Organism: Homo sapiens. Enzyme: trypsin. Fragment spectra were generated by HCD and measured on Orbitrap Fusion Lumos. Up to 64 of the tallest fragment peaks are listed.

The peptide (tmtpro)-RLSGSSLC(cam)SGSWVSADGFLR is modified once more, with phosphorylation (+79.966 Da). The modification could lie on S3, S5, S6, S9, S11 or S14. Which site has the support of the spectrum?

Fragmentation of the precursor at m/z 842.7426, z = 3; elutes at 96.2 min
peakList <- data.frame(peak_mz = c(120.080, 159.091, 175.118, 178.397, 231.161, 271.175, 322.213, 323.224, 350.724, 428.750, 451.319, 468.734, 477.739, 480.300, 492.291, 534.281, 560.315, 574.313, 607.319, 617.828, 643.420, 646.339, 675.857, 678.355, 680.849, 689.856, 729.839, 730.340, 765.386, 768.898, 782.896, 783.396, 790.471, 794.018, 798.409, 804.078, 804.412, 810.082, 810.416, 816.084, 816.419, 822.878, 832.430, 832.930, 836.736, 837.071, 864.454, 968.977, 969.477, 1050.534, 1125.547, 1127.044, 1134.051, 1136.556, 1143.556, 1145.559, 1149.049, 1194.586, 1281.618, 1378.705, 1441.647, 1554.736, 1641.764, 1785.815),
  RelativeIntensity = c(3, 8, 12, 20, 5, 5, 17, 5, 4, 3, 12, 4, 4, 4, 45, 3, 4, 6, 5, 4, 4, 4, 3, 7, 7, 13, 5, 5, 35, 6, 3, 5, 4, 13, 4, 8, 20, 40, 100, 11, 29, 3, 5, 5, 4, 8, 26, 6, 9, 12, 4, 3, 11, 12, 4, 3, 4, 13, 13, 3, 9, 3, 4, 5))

The modification is located at S3, i.e. (tmtpro)-RLS(ph)GSSLC(cam)SGSWVSADGFLR. b4 at 798.409 and y17 at 1785.815 can be explained by S3 but not by S5. S3 accounts for b4 at 798.409, y15 at 1641.764 and y17 at 1785.815, which S6 cannot do. A fit to y12 at 1281.618, y13 at 1441.647 and y17 at 1785.815 is obtained with S3 and not with S9.

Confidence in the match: near certain
What each peak is: imm(F) = 120.080, imm(W) = 159.091, y1 = 175.118, b1^2 = 231.161, y2-17 = 271.175, b3-98^2 = 322.213, b4-98^2 = 350.724, b6-18^2 = 477.739, y4 = 492.291, b7-18^2 = 534.281, b8-98^2 = 574.313, y5 = 607.319, b9-98^2 = 617.828, b3-98 = 643.420, b10-98^2 = 646.339, y6 = 678.355, b11-98^2 = 689.856, b11-18^2 = 729.839, b11-18^2 13C = 730.340, y7 = 765.386, b12-98^2 = 782.896, b12-98^2 13C = 783.396, b4 = 798.409, p-98^3 = 810.082, p-98^3 13C = 810.416, b12-18^2 = 822.878, b13-98^2 = 832.430, b13-98^2 13C = 832.930, p-18^3 = 836.736, p-17^3 = 837.071, y8 = 864.454, b16-98^2 = 968.977, b16-98^2 13C = 969.477, y9 = 1050.534, y11 = 1194.586, y12 = 1281.618, b11-98 = 1378.705, y13 = 1441.647, y14 = 1554.736, y15 = 1641.764, y17 = 1785.815